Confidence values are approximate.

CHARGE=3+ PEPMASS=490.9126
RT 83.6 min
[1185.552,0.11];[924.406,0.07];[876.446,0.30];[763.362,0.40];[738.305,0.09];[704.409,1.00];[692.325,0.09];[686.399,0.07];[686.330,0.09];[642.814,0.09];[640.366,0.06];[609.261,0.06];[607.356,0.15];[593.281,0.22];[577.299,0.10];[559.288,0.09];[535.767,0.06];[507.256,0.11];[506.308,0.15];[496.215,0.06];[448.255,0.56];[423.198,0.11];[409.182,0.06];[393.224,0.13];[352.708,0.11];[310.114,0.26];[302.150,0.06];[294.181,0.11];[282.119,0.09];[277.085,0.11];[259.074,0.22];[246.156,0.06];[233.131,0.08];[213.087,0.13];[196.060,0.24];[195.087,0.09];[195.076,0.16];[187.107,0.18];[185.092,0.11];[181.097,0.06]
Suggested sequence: VSVN(deam)GHIADEPGFK
Conf.: confident, 99%
Modified residues: deamidation on N4
Error: +0.6 ppm
Share of listed intensity explained: 48%
Bond coverage: 11 of 13
Order not shown by the fragments: P11-G12, F13-K14
Peaks accounted for:
- 294.181: y2+
- 448.255: y4+
- 577.299: y5+
- 692.325: y6+
- 763.362: y7+
- 876.446: y8+
- 507.256: y9++
- 535.767: y10++
- 1185.552: y11+
- 593.281: y11++
- 642.814: y12++
- 686.330: y13++
- 187.107: b2+
- 559.288: y5-H2O+
- 302.150: internal PGF
- 310.114: internal N(deam)GH
- 409.182: internal VN(deam)GH
- 423.198: internal N(deam)GHI

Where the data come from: Material from Chlorobaculum tepidum TLS was analysed. Sample details: material: whole cell lysate; time: 20 hours post incubation. enzyme=trypsin. Fragmentation technique: HCD.